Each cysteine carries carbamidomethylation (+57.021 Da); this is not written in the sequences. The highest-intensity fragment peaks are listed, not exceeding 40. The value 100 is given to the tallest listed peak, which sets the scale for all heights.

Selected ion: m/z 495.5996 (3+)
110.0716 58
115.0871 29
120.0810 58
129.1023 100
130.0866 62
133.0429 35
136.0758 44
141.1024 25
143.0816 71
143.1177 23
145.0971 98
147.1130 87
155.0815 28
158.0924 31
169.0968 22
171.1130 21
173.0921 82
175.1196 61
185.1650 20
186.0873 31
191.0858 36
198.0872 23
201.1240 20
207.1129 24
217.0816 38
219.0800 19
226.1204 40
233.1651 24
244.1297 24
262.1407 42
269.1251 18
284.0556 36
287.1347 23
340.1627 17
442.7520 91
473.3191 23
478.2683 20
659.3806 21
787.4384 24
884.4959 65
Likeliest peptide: TANATAAPGAADGLRK - 99%
Mods: none
Calculated mass: 1483.7743 Da
Protein: GB1/RHD3-type G domain-containing protein (atln-1, Q9BMU4)
Organism: Caenorhabditis elegans
Observed mass: 1483.777 Da
Identified fragments: y1-H2O+ 129.1023, a2+ 145.0971, y9++ 442.7520, y1+ 147.1130, b2+ 173.0921, int. AA 143.0816, y9+ 884.4959, y1-NH3+ 130.0866, int. APG 226.1204, int. AN 186.0873, int. AN-CO 158.0924, int. AA-CO 115.0871, b2-H2O+ 155.0815, int. AP-CO 141.1024, y8+ 787.4384, int. ATA 244.1297, y4+ 473.3191, b3+ 287.1347, int. GL-CO 143.1177, int. AP 169.0968, int. GL 171.1130, y6+ 659.3806, y10++ 478.2683, b3-H2O+ 269.1251, b4-H2O+ 340.1627

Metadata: The study covers Caenorhabditis elegans and Homo sapiens. The proteins had been digested by trypsin. Spectra were recorded on Q Exactive HF using HCD fragmentation.